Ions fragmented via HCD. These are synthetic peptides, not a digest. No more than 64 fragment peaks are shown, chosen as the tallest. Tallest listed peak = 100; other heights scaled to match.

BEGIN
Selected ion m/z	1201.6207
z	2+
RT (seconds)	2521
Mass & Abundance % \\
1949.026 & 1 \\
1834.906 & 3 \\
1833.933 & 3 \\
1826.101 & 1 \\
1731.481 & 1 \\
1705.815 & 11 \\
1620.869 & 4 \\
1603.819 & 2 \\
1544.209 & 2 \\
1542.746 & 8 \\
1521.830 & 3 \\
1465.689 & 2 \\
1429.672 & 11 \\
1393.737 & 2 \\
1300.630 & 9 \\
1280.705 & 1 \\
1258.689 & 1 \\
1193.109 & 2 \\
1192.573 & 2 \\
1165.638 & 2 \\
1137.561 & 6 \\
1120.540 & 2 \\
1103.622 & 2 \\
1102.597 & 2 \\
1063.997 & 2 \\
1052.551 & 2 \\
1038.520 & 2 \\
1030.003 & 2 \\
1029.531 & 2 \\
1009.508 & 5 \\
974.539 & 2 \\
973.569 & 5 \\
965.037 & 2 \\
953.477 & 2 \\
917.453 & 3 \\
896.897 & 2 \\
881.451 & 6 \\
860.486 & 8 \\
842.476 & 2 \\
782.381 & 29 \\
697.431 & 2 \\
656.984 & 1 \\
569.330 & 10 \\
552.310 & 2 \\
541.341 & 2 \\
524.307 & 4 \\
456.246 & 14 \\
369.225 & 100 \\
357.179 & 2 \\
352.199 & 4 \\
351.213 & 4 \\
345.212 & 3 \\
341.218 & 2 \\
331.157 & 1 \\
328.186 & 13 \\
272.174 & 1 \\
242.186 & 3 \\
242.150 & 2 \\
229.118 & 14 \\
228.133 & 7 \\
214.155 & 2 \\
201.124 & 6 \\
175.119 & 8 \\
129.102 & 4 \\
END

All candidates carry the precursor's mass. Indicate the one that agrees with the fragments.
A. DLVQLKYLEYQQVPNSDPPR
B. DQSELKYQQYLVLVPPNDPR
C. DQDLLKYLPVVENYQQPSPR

Select A (DLVQLKYLEYQQVPNSDPPR). b and y ions that find a matching peak: 22 for A, 3 for B and 2 for C.

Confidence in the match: 0.99
Peak assignments: 369.225 [y3+], 782.381 [y7+], 456.246 [b4+], 229.118 [b2+], 328.186 [b3+], 1705.815 [y14+], 1429.672 [y12+], 569.330 [b5+], 1300.630 [y11+], 860.486 [b7+], 1542.746 [y13+], 175.119 [y1+], 228.133 [int. VQ], 881.451 [y8+], 201.124 [a2+], 1137.561 [y10+], 973.569 [b8+], 1009.508 [y9+], 1620.869 [b13+], 351.213 [y3-H2O+], 352.199 [y3-NH3+], 1833.933 [y15+], 917.453 [y15++], 242.186 [int. LK], 842.476 [b7-H2O+], 341.218 [int. LVQ], 1029.531 [y17-NH3++], 1193.109 [parent-NH3++], 242.150 [int. QL], 1393.737 [b11+], 697.431 [b6+], 552.310 [b5-NH3+], 1120.540 [y10-NH3+], 214.155 [int. QL-CO], 1603.819 [b13-NH3+], 272.174 [y2+]